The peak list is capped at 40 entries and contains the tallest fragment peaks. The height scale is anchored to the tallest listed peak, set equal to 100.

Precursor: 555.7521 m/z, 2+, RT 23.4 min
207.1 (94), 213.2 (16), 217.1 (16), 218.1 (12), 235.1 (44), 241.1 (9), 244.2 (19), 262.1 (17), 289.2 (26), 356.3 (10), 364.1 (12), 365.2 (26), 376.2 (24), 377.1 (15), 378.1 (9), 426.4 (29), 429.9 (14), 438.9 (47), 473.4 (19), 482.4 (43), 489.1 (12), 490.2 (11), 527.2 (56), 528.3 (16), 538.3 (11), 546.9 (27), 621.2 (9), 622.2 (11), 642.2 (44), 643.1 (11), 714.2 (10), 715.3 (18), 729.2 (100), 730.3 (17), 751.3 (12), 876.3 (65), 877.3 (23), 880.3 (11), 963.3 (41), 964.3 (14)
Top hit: FSFSDTHNR [high]
Modifications: none; Calculated mass: 1109.4890 Da; Error: +0.6 ppm; Backbone bonds with an ion: 6 of 8; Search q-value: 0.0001; Measured neutral mass: 1109.490 Da
Peaks accounted for:
mz,ion
289.2,y2
527.2,y4
642.2,y5
729.2,y6
365.2,y6(2+)
876.3,y7
438.9,y7(2+)
963.3,y8
482.4,y8(2+)
235.1,b2
217.1,b2-H2O
364.1,b3-H2O
207.1,a2
546.9,prec-H2O(2+)
528.3,y4 isotope
643.1,y5 isotope
730.3,y6 isotope
877.3,y7 isotope
964.3,y8 isotope

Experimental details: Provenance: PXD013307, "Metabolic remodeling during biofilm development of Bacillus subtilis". Sample organism: Bacillus subtilis subsp. subtilis NCIB 3610 = ATCC 6051 = DSM 10. Sample conditions: strain: NCIB 3610; material: pellicle biofilm cells; time: 28 h. Cleavage enzyme: trypsin. Dissociation method: HCD. Fragment m/z values are accurate only to about 0.5.